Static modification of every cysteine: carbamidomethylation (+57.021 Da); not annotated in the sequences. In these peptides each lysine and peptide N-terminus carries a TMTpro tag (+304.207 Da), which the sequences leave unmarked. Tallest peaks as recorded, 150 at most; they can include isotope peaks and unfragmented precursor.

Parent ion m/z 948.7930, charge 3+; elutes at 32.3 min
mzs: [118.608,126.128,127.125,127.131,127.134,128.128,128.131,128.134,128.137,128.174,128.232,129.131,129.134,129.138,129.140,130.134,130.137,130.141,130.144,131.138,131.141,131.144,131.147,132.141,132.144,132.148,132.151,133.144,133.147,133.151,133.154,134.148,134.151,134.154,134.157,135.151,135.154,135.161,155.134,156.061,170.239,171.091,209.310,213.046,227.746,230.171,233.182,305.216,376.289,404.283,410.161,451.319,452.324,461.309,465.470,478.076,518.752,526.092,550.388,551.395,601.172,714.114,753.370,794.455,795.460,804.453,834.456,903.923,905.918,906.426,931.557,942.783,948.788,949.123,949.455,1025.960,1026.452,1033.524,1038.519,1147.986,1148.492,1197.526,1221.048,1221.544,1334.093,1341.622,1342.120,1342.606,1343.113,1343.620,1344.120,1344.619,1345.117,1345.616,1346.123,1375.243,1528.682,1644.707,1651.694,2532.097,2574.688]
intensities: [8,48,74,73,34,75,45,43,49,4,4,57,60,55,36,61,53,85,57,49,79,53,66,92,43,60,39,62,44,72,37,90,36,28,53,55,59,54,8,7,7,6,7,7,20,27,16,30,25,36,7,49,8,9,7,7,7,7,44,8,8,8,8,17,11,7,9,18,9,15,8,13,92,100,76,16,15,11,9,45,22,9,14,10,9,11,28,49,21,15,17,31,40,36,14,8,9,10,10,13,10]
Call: not identified
Measured neutral mass: 2843.357 Da

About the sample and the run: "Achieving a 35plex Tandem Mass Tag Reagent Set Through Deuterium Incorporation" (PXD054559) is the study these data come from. The origin of the sample is Homo sapiens. Conditions of this sample: material: cells. Protease used: trypsin. Dissociation method: HCD.